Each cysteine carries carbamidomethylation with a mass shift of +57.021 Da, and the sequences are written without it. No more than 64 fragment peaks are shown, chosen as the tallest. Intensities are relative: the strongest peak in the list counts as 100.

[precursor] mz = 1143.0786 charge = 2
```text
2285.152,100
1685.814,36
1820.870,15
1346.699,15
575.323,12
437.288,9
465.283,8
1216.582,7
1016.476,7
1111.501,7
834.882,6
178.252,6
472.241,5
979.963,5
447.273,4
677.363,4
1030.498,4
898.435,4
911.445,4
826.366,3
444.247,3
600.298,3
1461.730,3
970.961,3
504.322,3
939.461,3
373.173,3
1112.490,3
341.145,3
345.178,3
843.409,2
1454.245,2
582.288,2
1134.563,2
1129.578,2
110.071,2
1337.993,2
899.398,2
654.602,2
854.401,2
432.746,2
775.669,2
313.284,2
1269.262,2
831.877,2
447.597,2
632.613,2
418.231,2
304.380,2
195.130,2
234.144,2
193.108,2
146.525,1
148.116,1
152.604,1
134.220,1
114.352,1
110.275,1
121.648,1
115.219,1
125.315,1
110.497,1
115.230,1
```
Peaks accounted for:
- 110.071: Imm-H
- 437.288: a4
- 447.273: b4-H2O
- 465.283: b4
- 504.322: y4
- 677.363: b6
- 826.366: b15-NH3^2
- 834.882: b15^2
- 939.461: b8
- 970.961: y17-NH3^2
- 1134.563: parent-NH3^2
- 1346.699: y12
- 1461.730: y13
- 1820.870: y16
- 2285.152: parent
Likeliest peptide: IITHPN[Deamidated]FN[Deamidated]GNTLDNDIMLIK
Estimated probability: 90%
Formula: C101H161N25O33S | Cleavages seen: 6 of 19 | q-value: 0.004 | Precursor neutral mass: 2284.143 Da

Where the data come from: Sampled organism(s): Homo sapiens. Sample conditions: strain: Jurkat T cells with heavy-labelled Raji B cells; material: PD-1-OST affinity-purified complexes from cell lysate; extract: Strep-Tactin affinity purification. For digestion, trypsin was used. The instrument used was Orbitrap Fusion Lumos. Note that fragments of known charge are reported as if singly charged.